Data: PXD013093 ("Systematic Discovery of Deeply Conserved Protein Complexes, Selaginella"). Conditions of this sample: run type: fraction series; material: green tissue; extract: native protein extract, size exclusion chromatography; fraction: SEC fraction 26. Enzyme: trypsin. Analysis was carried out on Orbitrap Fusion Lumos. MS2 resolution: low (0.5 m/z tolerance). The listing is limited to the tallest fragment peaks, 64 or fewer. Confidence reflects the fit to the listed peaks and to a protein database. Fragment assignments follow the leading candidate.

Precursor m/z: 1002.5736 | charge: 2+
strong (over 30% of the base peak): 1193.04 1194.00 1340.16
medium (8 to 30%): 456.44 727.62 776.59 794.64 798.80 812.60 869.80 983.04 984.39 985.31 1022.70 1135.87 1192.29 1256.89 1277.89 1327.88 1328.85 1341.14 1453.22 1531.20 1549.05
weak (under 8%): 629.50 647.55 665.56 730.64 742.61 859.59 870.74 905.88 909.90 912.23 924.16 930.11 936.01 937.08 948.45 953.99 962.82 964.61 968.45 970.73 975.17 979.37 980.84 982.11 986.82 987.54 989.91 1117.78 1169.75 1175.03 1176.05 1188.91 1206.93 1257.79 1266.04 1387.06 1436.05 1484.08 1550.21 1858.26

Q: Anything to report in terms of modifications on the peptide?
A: No, none.

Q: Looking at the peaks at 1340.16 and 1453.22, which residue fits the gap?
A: Subtraction gives 113.06, which matches the residue mass of leucine or isoleucine (L/I) (113.08).

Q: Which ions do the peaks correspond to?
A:
| m/z | ion |
|---|---|
| 1193.04 | y12 |
| 1194.00 | y12 iso1 |
| 1340.16 | y13 |
| 869.80 | y9 |
| 1022.70 | b9 |
| 794.64 | b7-H2O |
| 983.04 | y10 |
| 1277.89 | b12 |
| 1341.14 | y13 iso1 |
| 812.60 | b7 |
| 798.80 | y8 |
| 1135.87 | b10 |
| 727.62 | y7 |
| 1531.20 | b15-H2O |
| 456.44 | y4 |
| 1549.05 | b15 |
| 1453.22 | y14 |
| 647.55 | b6-H2O |
| 1206.93 | b11 |
| 1117.78 | b10-H2O |
| 870.74 | y9 iso1 |
| 1176.05 | y12-NH3 |
| 1175.03 | y12-H2O |
| 665.56 | b6 |
| 1188.91 | b11-H2O |
| 1858.26 | b18 |
| 1550.21 | b15 iso1 |
| 909.90 | b8 |

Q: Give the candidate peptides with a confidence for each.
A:
1. TSFSELFPLLAAGTLPLVK	0.99

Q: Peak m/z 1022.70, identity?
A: The identity of the m/z 1022.70 peak is b9: the first 9 residues (TSFSELFPL), charge 1+.